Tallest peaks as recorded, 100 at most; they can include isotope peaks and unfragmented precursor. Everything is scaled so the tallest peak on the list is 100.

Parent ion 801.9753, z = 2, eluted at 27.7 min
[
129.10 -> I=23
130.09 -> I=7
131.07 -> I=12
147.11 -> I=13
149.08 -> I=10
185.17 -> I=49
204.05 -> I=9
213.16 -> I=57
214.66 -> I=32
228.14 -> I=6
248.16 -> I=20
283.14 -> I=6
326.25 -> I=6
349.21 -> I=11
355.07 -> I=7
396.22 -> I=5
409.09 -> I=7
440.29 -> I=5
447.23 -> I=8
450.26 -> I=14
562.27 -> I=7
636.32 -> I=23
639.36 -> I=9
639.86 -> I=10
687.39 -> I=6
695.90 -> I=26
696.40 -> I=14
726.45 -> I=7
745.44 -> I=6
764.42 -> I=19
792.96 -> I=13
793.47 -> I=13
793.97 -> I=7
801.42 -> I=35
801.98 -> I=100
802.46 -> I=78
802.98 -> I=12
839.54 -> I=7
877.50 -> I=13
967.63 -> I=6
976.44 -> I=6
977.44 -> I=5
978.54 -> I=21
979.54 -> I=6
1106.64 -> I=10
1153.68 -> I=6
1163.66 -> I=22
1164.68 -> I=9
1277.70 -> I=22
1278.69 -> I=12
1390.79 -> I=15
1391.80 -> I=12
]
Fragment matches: y1 = 147.11, y2 = 248.16, y3 = 349.21, y4 = 450.26, y6 = 636.32, y7 = 764.42, y8 = 877.50, y9 = 978.54, y10 = 1106.64, y11 = 1163.66, y12 = 1277.70, y12(2+) = 639.36, y13 = 1390.79, y13(2+) = 695.90, y14(2+) = 745.44, b2 = 213.16, b4 = 440.29, b7 = 726.45, b8 = 839.54, b9 = 967.63, y1-H2O = 129.10, y1-NH3 = 130.09, y5-NH3 = 562.27, y13-NH3(2+) = 687.39, a2 = 185.17, precursor-H2O(2+) = 792.96, precursor(2+) = 801.98, internal-IN = 228.14, y12(2+) 13C = 639.86, precursor-H2O(2+) 13C = 793.47, precursor-H2O(2+) 13C2 = 793.97, y9 13C = 979.54, y13 13C = 1391.80
Candidate: LVINGKTLKGETTTK, 0.99
Precursor error: +0.5 ppm; Matched intensity: 68%; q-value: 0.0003; Neutral mass: 1601.936 Da; Order taken from the database: G10-E11

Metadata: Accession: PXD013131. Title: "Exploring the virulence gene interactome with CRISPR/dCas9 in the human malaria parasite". This sample is of Plasmodium falciparum 3D7 origin. Proteolytic enzyme: trypsin. Data were collected with HCD fragmentation on Q Exactive HF-X.